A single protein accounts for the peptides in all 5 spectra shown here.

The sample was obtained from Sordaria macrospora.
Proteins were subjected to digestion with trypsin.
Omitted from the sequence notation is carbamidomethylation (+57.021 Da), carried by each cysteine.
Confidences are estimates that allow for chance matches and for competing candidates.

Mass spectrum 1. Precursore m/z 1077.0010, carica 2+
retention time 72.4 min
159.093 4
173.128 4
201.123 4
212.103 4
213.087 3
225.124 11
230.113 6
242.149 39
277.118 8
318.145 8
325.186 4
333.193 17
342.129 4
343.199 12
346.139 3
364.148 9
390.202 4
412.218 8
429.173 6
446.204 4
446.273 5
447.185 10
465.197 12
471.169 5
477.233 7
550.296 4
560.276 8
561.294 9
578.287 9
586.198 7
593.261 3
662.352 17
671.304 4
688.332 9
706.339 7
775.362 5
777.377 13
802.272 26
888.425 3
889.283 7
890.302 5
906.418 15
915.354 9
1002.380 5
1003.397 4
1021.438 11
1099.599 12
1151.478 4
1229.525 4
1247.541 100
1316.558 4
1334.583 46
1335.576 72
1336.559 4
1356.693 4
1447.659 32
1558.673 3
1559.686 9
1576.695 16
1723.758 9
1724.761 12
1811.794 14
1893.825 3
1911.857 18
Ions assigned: y10 1247.54; y11 isotope 1335.58; y11 1334.58; b2 242.15; y12 1447.66; y16 1911.86; y5 662.35; y2 333.19; y13 1576.70; y7 906.42; y6 777.38; y14 isotope 1724.76; b3 343.20; TSFE internal 465.20; b2-NH3 225.12; y8 1021.44; y13-NH3 1559.69; SFE internal 364.15; b6-H2O 688.33; y14 1723.76; y4 561.29; b4-H2O 412.22; FE internal 277.12; b5-NH3 560.28; PEDED internal 586.20; SFEL internal 477.23; b6 706.34; QT internal 230.11; y3 446.27; PEDE internal 471.17; y10-H2O 1229.53; imm W 159.09; FEL internal 390.20; b3-H2O 325.19; y11-H2O 1316.56; QT-H2O internal 212.10; PED internal 342.13; LS-CO internal 173.13; LS internal 201.12; SFE-H2O internal 346.14; y13-H2O 1558.67; y16-H2O 1893.83; y7-H2O 888.43
Putative IDs: {"IQTSFELSPEDEDTDIWK": "very strong"}

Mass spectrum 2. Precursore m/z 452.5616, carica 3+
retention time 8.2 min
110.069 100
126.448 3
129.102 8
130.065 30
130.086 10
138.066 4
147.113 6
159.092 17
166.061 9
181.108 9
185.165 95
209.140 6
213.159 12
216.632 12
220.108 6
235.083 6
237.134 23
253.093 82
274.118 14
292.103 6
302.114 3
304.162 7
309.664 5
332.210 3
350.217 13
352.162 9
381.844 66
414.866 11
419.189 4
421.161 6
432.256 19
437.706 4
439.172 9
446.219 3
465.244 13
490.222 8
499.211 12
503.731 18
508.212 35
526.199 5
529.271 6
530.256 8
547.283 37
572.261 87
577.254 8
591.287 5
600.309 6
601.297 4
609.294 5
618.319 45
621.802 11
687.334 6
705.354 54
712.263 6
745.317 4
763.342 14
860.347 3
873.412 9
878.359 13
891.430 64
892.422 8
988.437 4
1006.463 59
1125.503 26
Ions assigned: a2 185.17; y9²⁺ 572.26; HD internal 253.09; y9³⁺ 381.84; y7 891.43; y8 1006.46; y6 705.35; y5 618.32; y4 547.28; y9-H2O 1125.50; VH internal 237.13; y3 432.26; y8²⁺ 503.73; imm W 159.09; WS internal 274.12; b4 465.24; b3 350.22; b2 213.16; y3²⁺ 216.63; y10²⁺ 621.80; y10³⁺ 414.87; y1-NH3 130.09; VHD internal 352.16; y7-H2O 873.41; HDW internal 439.17; y1-H2O 129.10; y4-NH3 530.26; y5-H2O 600.31; y1 147.11; y4-H2O 529.27; VH-CO internal 209.14; y5²⁺ 309.66; y7-NH3²⁺ 437.71; y5-NH3 601.30; y7²⁺ 446.22; DW internal 302.11; b3-H2O 332.21
Putative IDs: {"LVHDWSADREK": "very strong"}

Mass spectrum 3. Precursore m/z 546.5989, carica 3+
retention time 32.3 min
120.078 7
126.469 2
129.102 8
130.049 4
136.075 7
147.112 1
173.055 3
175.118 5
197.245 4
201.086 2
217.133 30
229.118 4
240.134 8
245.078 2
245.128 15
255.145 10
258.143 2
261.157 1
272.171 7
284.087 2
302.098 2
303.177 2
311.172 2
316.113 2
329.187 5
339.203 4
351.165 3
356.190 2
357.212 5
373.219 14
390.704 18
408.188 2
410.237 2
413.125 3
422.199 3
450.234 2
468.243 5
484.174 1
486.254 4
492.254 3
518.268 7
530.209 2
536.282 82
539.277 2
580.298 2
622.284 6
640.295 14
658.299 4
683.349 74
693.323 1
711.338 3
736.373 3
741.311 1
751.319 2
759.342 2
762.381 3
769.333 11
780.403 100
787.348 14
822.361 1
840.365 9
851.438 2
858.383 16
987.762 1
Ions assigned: y6 780.40; y4 536.28; y5 683.35; PF-CO internal 217.13; y6²⁺ 390.70; b8 858.38; PF internal 245.13; b6-H2O 640.30; b7 787.35; y3 373.22; b7-H2O 769.33; y2-NH3 255.15; b8-H2O 840.37; b2-H2O 240.13; y2 272.17; imm F 120.08; imm Y 136.08; y4-H2O 518.27; b4-H2O 468.24; y1 175.12; b3 357.21; b6 658.30; VE internal 229.12; b4 486.25; b3-H2O 339.20; GD internal 173.06; EA internal 201.09; y7 851.44; PFY internal 408.19; b2 258.14; y3-NH3 356.19; EGD-H2O internal 284.09; EGD internal 302.10; DE internal 245.08; DEA internal 316.11
Putative IDs: {"EKVEGDEAPFYTPR": "very strong"}

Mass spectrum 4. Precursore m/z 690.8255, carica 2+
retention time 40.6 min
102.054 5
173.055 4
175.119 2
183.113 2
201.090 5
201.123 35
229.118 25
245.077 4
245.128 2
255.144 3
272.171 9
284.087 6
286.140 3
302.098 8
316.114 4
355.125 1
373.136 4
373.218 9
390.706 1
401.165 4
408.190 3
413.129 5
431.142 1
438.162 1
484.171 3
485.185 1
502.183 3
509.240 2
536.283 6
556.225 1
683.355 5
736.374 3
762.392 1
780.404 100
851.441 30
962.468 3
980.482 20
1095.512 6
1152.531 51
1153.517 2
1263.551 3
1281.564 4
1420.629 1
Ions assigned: y6 780.40; y10 1152.53; a2 201.12; y7 851.44; b2 229.12; y8 980.48; y3 373.22; y2 272.17; EGD internal 302.10; y4 536.28; y9 1095.51; EGD-H2O internal 284.09; imm E 102.05; y5 683.36; DEA internal 316.11; b4 401.17; DE internal 245.08; y11 1281.56; GD internal 173.06; GDEA internal 373.14; y2-NH3 255.14; y8-H2O 962.47; PFY internal 408.19; b3 286.14; PFYT internal 509.24; y1 175.12; PF internal 245.13; y6-H2O 762.39; EGDE internal 431.14; y6²⁺ 390.71
Putative IDs: {"VEGDEAPFYTPR": "very strong"}

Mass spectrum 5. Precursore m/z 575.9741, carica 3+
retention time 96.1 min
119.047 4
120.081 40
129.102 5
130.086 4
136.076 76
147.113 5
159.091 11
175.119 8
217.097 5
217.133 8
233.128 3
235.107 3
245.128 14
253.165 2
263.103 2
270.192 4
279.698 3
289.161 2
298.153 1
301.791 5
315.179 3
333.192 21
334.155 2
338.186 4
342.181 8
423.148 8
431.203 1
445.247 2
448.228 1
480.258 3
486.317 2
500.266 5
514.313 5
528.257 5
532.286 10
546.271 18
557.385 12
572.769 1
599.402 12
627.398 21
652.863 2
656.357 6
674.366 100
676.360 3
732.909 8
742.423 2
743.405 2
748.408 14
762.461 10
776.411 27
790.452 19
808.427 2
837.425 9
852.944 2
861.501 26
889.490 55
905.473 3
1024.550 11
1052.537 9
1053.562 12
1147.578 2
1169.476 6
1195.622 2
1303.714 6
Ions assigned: y5 674.37; imm Y 136.08; b7 889.49; imm F 120.08; b6 776.41; a7 861.50; y2 333.19; PF internal 245.13; a6 748.41; imm W 159.09; b4 532.29; y6 837.43; b8 1052.54; PPF internal 342.18; PF-CO internal 217.13; y1-H2O 129.10; PPFW internal 528.26; LRPF internal 514.31; y1 147.11; LR internal 270.19; y1-NH3 130.09; a2 235.11; b5²⁺ 315.18; y3 480.26; b2 263.10; b7²⁺ 445.25; FW internal 334.16; y4²⁺ 289.16
Putative IDs: {"FDLRPFLYPPFWK": "very strong"}

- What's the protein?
  Glutamine-dependent NAD(+) synthetase (SMACR_08354, A0A8S8ZMQ6).

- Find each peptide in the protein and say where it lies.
  IQTSFELSPEDEDTDIWK (302-319), LVHDWSADREK (627-637), EKVEGDEAPFYTPR (636-649), VEGDEAPFYTPR (638-649), FDLRPFLYPPFWK (688-700).

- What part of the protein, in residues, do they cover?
  They cover 54 of 730 residues (7%).